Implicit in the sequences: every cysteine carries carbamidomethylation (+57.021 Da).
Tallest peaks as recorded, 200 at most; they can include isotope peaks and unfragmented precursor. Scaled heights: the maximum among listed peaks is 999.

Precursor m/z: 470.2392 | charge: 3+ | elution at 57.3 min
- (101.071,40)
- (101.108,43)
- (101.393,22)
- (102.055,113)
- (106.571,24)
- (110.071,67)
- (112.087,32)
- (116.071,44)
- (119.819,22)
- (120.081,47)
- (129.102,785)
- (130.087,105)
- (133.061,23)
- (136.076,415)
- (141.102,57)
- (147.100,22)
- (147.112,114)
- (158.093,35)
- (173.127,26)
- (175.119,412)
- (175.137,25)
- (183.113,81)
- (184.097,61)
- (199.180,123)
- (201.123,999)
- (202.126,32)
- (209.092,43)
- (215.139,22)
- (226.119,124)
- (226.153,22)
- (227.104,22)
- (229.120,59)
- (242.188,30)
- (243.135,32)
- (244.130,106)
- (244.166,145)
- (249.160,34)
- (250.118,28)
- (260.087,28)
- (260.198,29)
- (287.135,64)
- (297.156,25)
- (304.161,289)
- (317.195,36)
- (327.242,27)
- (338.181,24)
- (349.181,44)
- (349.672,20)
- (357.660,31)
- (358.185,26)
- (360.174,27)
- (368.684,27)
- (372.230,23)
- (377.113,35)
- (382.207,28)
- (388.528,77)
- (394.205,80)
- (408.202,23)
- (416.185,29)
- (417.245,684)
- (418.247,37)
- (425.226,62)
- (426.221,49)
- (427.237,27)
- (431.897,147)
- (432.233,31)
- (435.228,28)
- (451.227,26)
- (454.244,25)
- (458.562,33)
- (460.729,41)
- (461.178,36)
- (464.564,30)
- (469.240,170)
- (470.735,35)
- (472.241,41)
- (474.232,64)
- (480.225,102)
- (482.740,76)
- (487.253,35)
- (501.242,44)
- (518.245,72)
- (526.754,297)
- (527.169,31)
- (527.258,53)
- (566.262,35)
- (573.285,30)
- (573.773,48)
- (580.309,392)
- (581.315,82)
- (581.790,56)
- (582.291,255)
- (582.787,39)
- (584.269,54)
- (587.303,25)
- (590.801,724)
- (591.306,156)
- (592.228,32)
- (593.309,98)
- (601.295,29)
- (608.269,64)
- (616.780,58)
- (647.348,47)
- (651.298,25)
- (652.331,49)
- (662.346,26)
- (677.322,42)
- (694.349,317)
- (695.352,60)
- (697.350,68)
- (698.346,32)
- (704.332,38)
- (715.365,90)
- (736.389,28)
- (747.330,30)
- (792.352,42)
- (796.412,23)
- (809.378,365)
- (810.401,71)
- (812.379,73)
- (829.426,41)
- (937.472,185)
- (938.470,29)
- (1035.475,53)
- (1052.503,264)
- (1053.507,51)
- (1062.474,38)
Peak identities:
101.108 → imm(K)
102.055 → imm(E)
112.087 → imm(R-17)
136.076 → imm(Y)
158.093 → y1-17
175.119 → y1
201.123 → a2
202.126 → a2 M+1
215.139 → internal LE-28
229.120 → b2
242.188 → internal LK
243.135 → internal LE
244.130 → internal KD
287.135 → y2-17
304.161 → y2
349.181 → b6-18(2+)
349.672 → b6-17(2+)
358.185 → b6(2+)
394.205 → y9(3+)
417.245 → y3
418.247 → y3 M+1
431.897 → y10(3+)
432.233 → y10(3+) M+1
460.729 → y7-17(2+)
464.564 → precursor-17(3+)
472.241 → b4
487.253 → internal KDKD
518.245 → y8-17(2+)
526.754 → y8(2+)
527.258 → y8(2+) M+1
580.309 → y4
581.315 → y4 M+1
581.790 → y9-18(2+)
582.291 → y9-17(2+)
582.787 → y9-17(2+) M+1
590.801 → y9(2+)
591.306 → y9(2+) M+1
647.348 → y10(2+)
677.322 → y5-17
694.349 → y5
695.352 → y5 M+1
697.350 → b6-18
715.365 → b6
792.352 → y6-17
809.378 → y6
812.379 → b7-17
937.472 → y7
938.470 → y7 M+1
1035.475 → y8-17
1052.503 → y8
1053.507 → y8 M+1
Rank 1: DLKDKDNYLER, 0.99
Modified residues: none
Molecular formula: C60H97N17O22
Calculated monoisotopic mass: 1407.6994 Da
Mass error: -2.6 ppm
Explained intensity: 64%
Bond coverage: 10 of 10
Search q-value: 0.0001
Species: Saccharomyces cerevisiae
Measured neutral mass: 1407.696 Da
Residues the ladder does not order: none

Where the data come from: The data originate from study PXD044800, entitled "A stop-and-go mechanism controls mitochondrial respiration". The sample was taken from Saccharomyces cerevisiae. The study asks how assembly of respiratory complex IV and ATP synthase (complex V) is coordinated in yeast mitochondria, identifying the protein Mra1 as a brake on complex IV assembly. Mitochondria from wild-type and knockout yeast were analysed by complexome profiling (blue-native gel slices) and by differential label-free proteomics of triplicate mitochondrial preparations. Protease for the digest: trypsin. Measurements were performed with Orbitrap Exploris 480 as the instrument.